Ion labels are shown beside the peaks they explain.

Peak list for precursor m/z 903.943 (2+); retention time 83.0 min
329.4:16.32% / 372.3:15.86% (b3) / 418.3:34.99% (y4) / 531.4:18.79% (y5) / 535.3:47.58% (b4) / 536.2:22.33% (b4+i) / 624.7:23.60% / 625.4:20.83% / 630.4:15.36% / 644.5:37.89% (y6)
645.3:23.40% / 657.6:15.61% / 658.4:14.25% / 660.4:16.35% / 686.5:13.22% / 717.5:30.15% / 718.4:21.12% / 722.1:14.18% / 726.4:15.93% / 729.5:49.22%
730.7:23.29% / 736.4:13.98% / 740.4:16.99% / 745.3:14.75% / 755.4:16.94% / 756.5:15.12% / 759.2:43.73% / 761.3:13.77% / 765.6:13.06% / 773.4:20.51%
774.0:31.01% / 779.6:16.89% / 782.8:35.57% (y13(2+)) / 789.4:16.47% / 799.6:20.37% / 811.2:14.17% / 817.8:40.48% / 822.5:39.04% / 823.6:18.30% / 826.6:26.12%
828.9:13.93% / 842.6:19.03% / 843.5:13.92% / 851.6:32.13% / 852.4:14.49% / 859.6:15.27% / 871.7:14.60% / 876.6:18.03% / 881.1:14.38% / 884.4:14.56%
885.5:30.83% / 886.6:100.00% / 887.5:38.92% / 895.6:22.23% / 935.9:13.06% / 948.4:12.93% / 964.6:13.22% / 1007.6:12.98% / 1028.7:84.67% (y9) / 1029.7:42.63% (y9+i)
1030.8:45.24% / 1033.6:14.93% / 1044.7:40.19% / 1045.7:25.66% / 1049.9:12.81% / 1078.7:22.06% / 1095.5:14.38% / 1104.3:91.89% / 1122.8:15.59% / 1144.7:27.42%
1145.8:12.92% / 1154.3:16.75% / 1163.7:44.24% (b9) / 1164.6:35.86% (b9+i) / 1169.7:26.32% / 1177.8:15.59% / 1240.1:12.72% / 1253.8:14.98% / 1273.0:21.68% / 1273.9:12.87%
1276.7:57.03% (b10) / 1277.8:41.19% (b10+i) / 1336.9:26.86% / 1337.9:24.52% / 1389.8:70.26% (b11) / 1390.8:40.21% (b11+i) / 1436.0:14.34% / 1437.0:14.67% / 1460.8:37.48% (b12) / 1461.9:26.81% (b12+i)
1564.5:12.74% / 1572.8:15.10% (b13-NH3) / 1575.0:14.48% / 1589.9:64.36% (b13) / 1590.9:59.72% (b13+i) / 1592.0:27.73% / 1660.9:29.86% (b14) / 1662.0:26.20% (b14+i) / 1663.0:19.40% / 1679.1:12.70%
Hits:
1. NEQYEDLRDIIAEAK - very strong
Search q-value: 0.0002
From protein: fructose-bisphosphate aldolase (MXAN_3743, Q1D5Z8)
Protein positions: 165-179
Measured neutral mass: 1805.871 Da
Order not fixed by the main ion series: N1-E2, E5-D6, L7-D9

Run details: organism=Myxococcus xanthus DK 1622. Recorded for this sample: strain: DK1622; material: colony cells from interaction zone; medium: CTT agar (1.5%); pairing: wild type with wild type (non-boundary); genotype: wild type. The digestion used trypsin. Acquired on LTQ Orbitrap Velos with CID. Fragments were measured at unit resolution, so match them within 0.5 m/z.